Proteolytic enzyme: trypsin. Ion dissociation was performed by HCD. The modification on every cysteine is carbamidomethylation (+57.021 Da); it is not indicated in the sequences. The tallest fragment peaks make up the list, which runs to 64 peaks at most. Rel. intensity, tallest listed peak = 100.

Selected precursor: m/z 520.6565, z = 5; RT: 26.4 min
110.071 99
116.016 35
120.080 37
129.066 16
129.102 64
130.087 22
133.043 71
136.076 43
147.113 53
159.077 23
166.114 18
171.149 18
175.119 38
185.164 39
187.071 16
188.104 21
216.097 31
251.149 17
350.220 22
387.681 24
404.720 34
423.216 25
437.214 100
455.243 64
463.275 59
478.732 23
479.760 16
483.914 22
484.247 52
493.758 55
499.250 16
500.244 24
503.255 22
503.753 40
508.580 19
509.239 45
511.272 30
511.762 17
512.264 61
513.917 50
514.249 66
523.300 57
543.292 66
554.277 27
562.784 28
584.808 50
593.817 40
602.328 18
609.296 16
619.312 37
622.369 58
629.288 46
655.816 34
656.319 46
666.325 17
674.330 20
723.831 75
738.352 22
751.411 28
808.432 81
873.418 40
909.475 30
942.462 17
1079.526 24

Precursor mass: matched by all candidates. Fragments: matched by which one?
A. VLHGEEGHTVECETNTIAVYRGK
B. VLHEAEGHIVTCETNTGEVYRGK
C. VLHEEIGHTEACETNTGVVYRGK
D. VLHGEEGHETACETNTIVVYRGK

B

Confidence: 99%
Peak labels: 110.071 immonium H | 129.102 y1-H2O | 130.087 y1-NH3 | 133.043 immonium C(cam) | 136.076 immonium Y | 147.113 y1 | 159.077 internal TG | 185.164 a2 | 187.071 internal EG | 188.104 internal TN-CO | 216.097 internal TN | 251.149 internal LH | 350.220 b3 | 404.720 y7²⁺ | 437.214 b8²⁺ | 455.243 y8²⁺ | 493.758 b9²⁺ | 503.255 y9-H2O²⁺ | 503.753 y9-NH3²⁺ | 512.264 y9²⁺ | 523.300 y4 | 543.292 b10²⁺ | 554.277 y10-NH3²⁺ | 562.784 y10²⁺ | 584.808 b11-H2O²⁺ | 593.817 b11²⁺ | 622.369 y5 | 738.352 b13²⁺ | 751.411 y6 | 808.432 y7 | 873.418 b8 | 909.475 y8